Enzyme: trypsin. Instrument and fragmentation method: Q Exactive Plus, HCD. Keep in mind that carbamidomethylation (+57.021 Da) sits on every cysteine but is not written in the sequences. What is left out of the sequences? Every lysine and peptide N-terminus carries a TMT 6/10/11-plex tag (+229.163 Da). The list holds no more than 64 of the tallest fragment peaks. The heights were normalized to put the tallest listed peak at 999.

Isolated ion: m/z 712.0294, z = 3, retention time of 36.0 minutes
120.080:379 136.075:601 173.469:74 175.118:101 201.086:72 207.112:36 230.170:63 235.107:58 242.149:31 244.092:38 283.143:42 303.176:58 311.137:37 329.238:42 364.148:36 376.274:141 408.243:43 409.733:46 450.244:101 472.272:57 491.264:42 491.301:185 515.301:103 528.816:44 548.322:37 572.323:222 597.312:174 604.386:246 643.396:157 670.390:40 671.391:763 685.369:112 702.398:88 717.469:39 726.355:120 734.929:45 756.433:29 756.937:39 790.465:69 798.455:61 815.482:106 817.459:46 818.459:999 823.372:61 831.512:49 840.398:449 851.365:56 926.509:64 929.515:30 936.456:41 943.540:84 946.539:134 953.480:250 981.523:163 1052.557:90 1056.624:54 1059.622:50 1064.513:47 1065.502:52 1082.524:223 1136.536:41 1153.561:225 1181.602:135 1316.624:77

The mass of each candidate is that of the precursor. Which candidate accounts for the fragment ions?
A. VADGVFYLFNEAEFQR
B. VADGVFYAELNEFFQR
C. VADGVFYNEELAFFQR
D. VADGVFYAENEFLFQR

(B)

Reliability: 0.99
Matched peaks: b6 = 818.459 | b5 = 671.391 | imm Y = 136.075 | y6 = 840.398 | imm F = 120.080 | y7 = 953.480 | y9 = 1153.561 | y8 = 1082.524 | b4 = 572.323 | y4 = 597.312 | b7 = 981.523 | a5 = 643.396 | b9 = 1181.602 | y5 = 726.355 | b3 = 515.301 | y3 = 450.244 | y1 = 175.118 | b8 = 1052.557 | y10 = 1316.624 | internal AE = 201.086 | a6 = 790.465 | tag ion = 230.170 | y6-NH3 = 823.372 | y2 = 303.176 | internal YA = 235.107 | y8-NH3 = 1065.502 | y8-H2O = 1064.513 | b1 = 329.238 | internal FY-CO = 283.143 | y9-NH3 = 1136.536 | y7-NH3 = 936.456 | internal NE = 244.092 | internal FY = 311.137 | internal YA-CO = 207.112 | internal YAE = 364.148